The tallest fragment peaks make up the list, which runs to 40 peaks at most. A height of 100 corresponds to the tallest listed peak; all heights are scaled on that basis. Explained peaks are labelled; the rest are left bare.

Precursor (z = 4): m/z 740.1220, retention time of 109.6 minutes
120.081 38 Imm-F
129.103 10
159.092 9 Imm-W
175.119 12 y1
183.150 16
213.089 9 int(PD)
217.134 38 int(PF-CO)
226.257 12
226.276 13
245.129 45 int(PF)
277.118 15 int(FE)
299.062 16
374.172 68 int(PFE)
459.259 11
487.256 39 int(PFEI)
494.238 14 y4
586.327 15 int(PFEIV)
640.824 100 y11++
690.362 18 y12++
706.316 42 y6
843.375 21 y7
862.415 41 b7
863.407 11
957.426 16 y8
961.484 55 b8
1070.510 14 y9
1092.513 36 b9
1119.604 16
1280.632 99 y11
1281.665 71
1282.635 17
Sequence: FGVKDEWVMPFEIVPIINHPDFGDR
Certainty: 90%
Elemental formula: C139H201N33O37S
Error: +0.2 ppm
Bond coverage: 11 of 24
Species: Solanum lycopersicum
Precursor neutral mass: 2956.459 Da
Order taken from the database: F1-W7, P10-I13, P15-I16, P20-D21, F22-D24

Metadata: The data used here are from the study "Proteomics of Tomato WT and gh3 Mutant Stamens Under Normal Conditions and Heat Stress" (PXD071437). The origin of the sample is Solanum lycopersicum. Conditions of this sample: strain: Micro-Tom; material: stamens from 10 mm floral buds. The proteins underwent trypsin digestion. Data acquired on Q Exactive.